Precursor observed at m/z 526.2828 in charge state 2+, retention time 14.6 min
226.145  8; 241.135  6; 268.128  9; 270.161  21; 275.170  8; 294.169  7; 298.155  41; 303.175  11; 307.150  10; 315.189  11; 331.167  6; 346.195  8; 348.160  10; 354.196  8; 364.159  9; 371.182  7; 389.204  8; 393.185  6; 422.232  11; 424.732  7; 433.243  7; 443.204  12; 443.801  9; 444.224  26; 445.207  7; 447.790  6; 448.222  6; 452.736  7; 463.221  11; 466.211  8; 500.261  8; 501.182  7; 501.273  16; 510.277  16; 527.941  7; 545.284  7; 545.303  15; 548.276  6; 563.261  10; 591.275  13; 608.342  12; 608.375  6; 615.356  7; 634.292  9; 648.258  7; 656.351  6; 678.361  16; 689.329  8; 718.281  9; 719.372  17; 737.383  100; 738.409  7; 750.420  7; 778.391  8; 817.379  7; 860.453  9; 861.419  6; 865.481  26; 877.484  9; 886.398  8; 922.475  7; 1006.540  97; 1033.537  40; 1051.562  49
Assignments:
275.170,y2
298.155,b2-NH3
389.204,b6(2+)
424.732,y7-NH3(2+)
433.243,y7(2+)
444.224,b3
463.221,internal EVYA
608.342,y5
689.329,b5-NH3
719.372,y6-H2O
737.383,y6
865.481,y7
1051.562,precursor
Candidates:
1) WKEVYAQK: 99%
PTMs: none
Chemical formula: C50H74N12O13
Calculated mass: 1050.5498 Da
Explained intensity: 36%
Bond coverage: 4 of 7
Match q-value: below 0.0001
Residues whose order the peaks leave open: V4-A6, Q7-K8

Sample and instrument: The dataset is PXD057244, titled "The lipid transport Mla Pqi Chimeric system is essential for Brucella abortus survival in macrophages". Species of origin: Brucella abortus. Conditions of this sample: material: cell lysate; extract: Strep-tag affinity pull-down of MpcA (MagStrep XT beads). The protein sample was treated with trypsin for digestion. Mass spectrometer used: timsTOF Pro.